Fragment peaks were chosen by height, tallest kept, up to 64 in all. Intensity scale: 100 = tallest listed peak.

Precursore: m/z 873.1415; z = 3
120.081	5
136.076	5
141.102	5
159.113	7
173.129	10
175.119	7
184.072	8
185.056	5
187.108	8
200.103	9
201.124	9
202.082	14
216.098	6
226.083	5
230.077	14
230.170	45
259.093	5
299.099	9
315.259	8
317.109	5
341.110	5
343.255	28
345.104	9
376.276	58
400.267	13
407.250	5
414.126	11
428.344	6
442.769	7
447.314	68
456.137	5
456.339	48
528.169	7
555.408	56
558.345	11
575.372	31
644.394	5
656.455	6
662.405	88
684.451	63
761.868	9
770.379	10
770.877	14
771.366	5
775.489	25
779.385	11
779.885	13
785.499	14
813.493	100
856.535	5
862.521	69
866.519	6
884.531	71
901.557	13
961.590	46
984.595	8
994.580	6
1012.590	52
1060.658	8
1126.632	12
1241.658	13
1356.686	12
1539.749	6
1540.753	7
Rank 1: [+229.1629]-LIVEEAQNDDNSVVSLSQAK[+229.1629] (prob. 99%)
PTMs: a TMT 6/10/11-plex tag on the N-terminus and a TMT 6/10/11-plex tag on K20
Error: +0.6 ppm
Matched intensity: 87%
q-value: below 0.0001
Order not fixed by the main ion series: N11-S12
Identified fragments: 813.493 -> b_5, 662.405 -> y_4, 884.531 -> b_6, 862.521 -> y_6, 447.314 -> y_2, 684.451 -> b_4, 376.276 -> y_1, 555.408 -> b_3, 1012.590 -> b_7, 456.339 -> b_2, 961.590 -> y_7, 230.170 -> cleaved tag, 575.372 -> y_3, 343.255 -> b_1, 775.489 -> y_5, 202.082 -> int NS, 785.499 -> a_5, 230.077 -> int ND, 1241.658 -> b_9, 1126.632 -> b_8, 1356.686 -> b_10, 558.345 -> y_3-NH3, 173.129 -> int SL-CO, 200.103 -> int AQ, 345.104 -> int NDD, 201.124 -> int SL, 299.099 -> int DNS-H2O, 984.595 -> a_7, 187.108 -> int SV, 184.072 -> int NS-H2O, 315.259 -> a_1, 1060.658 -> y_8, 1540.753 -> b_12-H2O isotope, 159.113 -> int SV-CO, 1539.749 -> b_12-H2O, 994.580 -> b_7-H2O, 656.455 -> a_4, 216.098 -> int SQ, 866.519 -> b_6-H2O, 428.344 -> a_2, 856.535 -> a_6, 317.109 -> int DNS, 259.093 -> int EE, 644.394 -> y_4-H2O

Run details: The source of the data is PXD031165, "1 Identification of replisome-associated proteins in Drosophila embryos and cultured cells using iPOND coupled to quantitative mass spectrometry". Origin (species): Drosophila melanogaster. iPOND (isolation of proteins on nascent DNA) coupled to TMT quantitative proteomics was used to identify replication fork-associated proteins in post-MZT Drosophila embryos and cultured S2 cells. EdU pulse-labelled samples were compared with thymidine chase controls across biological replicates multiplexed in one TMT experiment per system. Sample details: extract: iPOND streptavidin pull-down of EdU-labelled nascent chromatin; multiplexed conditions: EdU pulse and thymidine chase replicates. Digested with trypsin. MS2 fragmentation method: HCD.